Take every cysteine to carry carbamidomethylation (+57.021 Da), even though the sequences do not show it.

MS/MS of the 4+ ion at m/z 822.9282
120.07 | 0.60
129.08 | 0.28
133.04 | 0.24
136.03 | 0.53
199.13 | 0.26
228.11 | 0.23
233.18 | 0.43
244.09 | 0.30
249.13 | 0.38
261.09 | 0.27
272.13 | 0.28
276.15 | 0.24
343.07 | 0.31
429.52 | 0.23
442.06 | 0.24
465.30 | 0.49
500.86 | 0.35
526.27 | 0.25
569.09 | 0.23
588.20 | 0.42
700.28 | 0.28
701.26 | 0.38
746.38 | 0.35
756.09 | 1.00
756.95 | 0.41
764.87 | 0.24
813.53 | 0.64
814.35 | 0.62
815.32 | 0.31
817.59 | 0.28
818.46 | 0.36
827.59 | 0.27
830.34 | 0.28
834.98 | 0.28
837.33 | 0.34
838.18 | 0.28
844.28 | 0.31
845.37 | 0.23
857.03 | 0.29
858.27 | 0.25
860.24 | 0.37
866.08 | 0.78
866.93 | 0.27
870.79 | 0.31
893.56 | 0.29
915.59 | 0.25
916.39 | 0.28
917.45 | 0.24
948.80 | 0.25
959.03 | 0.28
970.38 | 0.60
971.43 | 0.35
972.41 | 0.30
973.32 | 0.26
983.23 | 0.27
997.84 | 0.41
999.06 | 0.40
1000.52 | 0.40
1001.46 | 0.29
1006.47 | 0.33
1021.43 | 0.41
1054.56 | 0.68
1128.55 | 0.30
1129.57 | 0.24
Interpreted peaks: 465.30 y4, 233.18 y4^2, 970.38 y9, 1128.55 y11, 756.09 y15^2, 837.33 y16^2, 866.08 y17^2, 915.59 y18^2, 959.03 y19^2, 276.15 b2, 1000.52 b10, 129.08 y1-18, 857.03 y17-18^2, 818.46 parent-18^4, 120.07 immonium F, 136.03 immonium Y, 971.43 y9+i, 1001.46 b10+i, 1129.57 y11+i
Peptide call: FQQGVANLAAVCLSVGYPTIASAPHSIANGFK
Reliability: strong, 90%
Modifications: only the fixed ones
Monoisotopic mass: 3287.6761 Da
Intensity explained: 36%
Backbone bonds with an ion: 10 of 31
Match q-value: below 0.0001
Stretches of unproven order: F1-Q2, Q3-A10, V11-L13, P18-A21, S22-A23, P24-A28, N29-K32

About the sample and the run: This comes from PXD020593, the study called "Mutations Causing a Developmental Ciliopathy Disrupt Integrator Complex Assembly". Species listed for the study: Drosophila melanogaster and Homo sapiens. Sample details: strain: S2. Peptides were produced with trypsin as the protease. Run on Orbitrap Fusion. MS2 resolution: low (0.5 m/z tolerance).